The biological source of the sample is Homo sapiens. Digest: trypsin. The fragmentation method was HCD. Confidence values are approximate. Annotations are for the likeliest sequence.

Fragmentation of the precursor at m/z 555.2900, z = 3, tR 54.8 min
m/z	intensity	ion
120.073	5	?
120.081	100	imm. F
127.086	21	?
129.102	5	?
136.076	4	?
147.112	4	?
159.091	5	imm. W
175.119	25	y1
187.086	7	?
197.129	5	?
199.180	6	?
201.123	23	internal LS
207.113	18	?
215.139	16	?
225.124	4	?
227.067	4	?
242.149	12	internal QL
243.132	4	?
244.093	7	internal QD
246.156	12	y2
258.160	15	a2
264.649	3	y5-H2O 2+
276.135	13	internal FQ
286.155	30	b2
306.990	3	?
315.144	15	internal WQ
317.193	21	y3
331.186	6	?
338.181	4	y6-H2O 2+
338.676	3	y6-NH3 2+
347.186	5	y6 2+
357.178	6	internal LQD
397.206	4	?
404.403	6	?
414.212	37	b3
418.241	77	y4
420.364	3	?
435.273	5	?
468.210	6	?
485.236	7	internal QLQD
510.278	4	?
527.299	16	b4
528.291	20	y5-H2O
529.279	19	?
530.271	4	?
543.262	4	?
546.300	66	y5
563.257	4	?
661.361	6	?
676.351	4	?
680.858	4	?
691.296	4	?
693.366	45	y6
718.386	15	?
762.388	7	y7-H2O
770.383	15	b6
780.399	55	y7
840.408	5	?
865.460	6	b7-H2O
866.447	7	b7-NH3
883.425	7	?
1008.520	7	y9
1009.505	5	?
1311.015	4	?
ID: VWQLQDLSFQTAAR isolated at M+1, fairly confident
PTMs: none | Cleavages seen: 12 of 13 | Protein: UDP-glucose:glycoprotein glucosyltransferase 1 (UGGT1, Q9NYU2) | Species: Homo sapiens | Neutral mass: 1662.848 Da (M+1 peak) | Stretches of unproven order: V1-W2